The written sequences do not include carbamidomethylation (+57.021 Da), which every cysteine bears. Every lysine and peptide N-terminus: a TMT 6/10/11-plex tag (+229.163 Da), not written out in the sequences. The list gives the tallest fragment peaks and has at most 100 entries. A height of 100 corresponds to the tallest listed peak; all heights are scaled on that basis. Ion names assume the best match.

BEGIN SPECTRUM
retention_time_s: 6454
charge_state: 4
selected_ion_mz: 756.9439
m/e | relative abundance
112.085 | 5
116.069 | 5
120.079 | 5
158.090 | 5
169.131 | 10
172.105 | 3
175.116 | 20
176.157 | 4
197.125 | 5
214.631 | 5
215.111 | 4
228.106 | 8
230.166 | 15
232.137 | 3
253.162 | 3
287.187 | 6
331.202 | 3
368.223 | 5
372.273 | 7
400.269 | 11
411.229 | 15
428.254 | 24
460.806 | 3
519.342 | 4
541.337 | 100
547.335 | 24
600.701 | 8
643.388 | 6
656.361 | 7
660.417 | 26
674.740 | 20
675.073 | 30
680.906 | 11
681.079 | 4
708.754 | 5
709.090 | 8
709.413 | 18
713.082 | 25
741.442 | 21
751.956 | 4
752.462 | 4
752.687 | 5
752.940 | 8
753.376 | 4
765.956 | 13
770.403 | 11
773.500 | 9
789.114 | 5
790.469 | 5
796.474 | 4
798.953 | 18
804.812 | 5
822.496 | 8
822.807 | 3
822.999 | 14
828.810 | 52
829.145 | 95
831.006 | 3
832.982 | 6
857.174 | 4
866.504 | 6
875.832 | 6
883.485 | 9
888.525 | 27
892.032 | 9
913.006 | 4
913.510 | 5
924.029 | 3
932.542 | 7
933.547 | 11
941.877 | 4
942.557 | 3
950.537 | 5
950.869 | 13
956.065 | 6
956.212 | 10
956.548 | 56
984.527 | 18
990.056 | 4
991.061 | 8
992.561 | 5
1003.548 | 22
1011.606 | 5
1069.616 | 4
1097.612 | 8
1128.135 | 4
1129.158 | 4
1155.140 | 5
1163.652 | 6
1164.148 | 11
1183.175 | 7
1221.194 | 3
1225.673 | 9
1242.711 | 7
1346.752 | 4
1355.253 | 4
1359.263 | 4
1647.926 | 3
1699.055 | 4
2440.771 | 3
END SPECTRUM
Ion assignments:
* 175.116 = y1 +R
* 232.137 = y2 +G
* 331.202 = y3 +V
* 428.254 = y4 +P
* 214.631 = y4++
* 541.337 = y5 +L
* 656.361 = y6 +D
* 770.403 = y7 +N
* 883.485 = y8 +I
* 984.527 = y9 +T
* 1097.612 = y10 +I
* 1225.673 = y11 +Q
* 832.982 = y15++
* 1011.606 = y16++ +K
* 674.740 = y16+++
* 713.082 = y17+++ +D
* 1183.175 = y19++ +ID
* 789.114 = y19+++
* 875.832 = y21+++ +FI
* 287.187 = b1 +G
* 400.269 = b2 +L
* 547.335 = b3 +F
* 660.417 = b4 +I
* 773.500 = b5 +I
* 888.525 = b6 +D
* 1003.548 = b7 +D
* 680.906 = b8++ +K
* 709.413 = b9++ +G
* 765.956 = b10++ +I
* 822.496 = b11++ +L
* 600.701 = b12+++ +R
* 643.388 = b13+++ +Q
* 681.079 = b14+++ +I
* 752.462 = b16+++ +TI
* 790.469 = b17+++ +N
* 1242.711 = b18++ +D
* 828.810 = b18+++
* 866.504 = b19+++ +L
* 158.090 = y1-NH3
* 215.111 = y2-NH3
* 411.229 = y4-NH3
* 753.376 = y7-NH3
* 1647.926 = y15-NH3
* 892.032 = b12-NH3++
* 956.065 = b13-NH3++
* 372.273 = a2
* 519.342 = a3
* 752.687 = parent-NH3++++
* 169.131 = internal PV-CO
* 197.125 = internal PV
* 112.085 = imm. R-NH3
* 120.079 = imm. F
* 230.166 = tag ion
* 675.073 = y16+++ iso1
* 752.940 = parent-NH3++++ iso1
* 822.999 = b11++ iso1
* 829.145 = b18+++ iso1
Likeliest peptide: GLFIIDDKGILRQITINDLPVGR - 99%
Chemical formula: C132[13C]8H236N34[15N]2O37; Precursor error: -14.4 ppm; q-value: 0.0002; Measured neutral mass: 3023.746 Da; Stretches of unproven order: none

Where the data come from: organism=Mus musculus. Sample details: run type: fraction series; material: striatum; mixed conditions: vehicle + L-dopa and sitagliptin + L-dopa; fraction: fraction 05. Proteins were subjected to digestion with trypsin. Instrument: Orbitrap Exploris 240; fragmentation: HCD.